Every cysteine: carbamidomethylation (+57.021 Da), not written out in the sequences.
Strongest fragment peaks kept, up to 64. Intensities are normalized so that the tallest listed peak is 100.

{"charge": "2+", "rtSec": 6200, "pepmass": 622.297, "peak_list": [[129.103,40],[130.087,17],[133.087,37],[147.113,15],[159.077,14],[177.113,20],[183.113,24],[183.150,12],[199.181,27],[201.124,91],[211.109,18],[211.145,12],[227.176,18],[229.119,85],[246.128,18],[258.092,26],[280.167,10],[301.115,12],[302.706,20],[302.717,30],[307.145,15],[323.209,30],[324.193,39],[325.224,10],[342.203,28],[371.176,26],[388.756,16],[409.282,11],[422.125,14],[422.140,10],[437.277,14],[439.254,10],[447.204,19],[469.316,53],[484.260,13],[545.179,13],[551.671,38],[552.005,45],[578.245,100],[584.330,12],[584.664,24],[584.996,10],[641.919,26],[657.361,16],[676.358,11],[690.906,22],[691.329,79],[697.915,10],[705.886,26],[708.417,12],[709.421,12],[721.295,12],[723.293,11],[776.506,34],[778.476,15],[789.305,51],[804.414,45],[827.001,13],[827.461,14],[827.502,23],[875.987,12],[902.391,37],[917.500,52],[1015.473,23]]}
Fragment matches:
y1: 147.11
y2: 307.15
y4: 545.18
y6: 789.31
y7: 902.39
y8: 1015.47
b2: 229.12
b3: 342.20
y1-H2O: 129.10
y1-NH3: 130.09
y4-H3PO4: 447.20
y5-H3PO4: 578.25
y6-H3PO4: 691.33
y7-H3PO4: 804.41
y8-H3PO4: 917.50
b2-H2O: 211.11
b3-H2O: 324.19
b4-H2O: 437.28
a2: 201.12
int LL-CO: 199.18
int LL: 227.18
Best hit: EVLLLMS(ph)ACK (high, 99%)
Modified residues: phosphorylation on S7; Calculated monoisotopic mass: 1242.5753 Da; Intensity explained: 50%; Bonds covered: 6 of 9; Protein match: Synaptoporin (SYNPR, Q8TBG9); Precursor neutral mass: 1242.579 Da

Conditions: The sample originates from Homo sapiens. The sample: material: brain tissue, perirhinal cortex; clinical group: Alzheimer's disease (Braak stage III-IV); extract: Fe(III)-IMAC phosphopeptide enrichment. The digesting enzyme was trypsin. The measurements used Q Exactive HF as the mass spectrometer and HCD for fragmentation.